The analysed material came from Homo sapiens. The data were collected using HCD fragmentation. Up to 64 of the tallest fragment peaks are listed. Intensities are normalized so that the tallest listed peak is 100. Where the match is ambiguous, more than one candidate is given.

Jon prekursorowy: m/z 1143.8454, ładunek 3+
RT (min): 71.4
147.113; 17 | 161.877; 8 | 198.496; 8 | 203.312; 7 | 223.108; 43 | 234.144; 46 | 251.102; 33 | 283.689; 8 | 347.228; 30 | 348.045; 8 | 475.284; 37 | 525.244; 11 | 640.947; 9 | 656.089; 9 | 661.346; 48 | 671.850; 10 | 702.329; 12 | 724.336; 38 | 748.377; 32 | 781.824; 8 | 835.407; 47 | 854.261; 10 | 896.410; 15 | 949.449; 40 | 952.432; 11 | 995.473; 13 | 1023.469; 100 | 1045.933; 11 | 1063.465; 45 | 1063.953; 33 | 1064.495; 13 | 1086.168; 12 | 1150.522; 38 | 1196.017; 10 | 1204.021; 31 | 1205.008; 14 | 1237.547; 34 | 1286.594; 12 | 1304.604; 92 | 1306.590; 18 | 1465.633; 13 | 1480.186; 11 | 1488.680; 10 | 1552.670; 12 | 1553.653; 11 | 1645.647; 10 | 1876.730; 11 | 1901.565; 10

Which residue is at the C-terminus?
The residue is lysine (K).

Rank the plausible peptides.
SYAPAPHPMAPPSPSTNSSSNNSSNNSSGEQLSK
Certainty: confident

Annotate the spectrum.
147.113 → y1
223.108 → a2
234.144 → y2
251.102 → b2
347.228 → y3
475.284 → y4
661.346 → y6
724.336 → b7
748.377 → y7
835.407 → y8
949.449 → y9
952.432 → b9
995.473 → a10
1023.469 → b10
1063.465 → y21 2+
1150.522 → y11
1204.021 → y24 2+
1237.547 → y12
1286.594 → b13-H2O
1304.604 → b13
1465.633 → y14
1488.680 → b15
1552.670 → y15

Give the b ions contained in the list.
b2, b7, b9, b10, b13 and b15.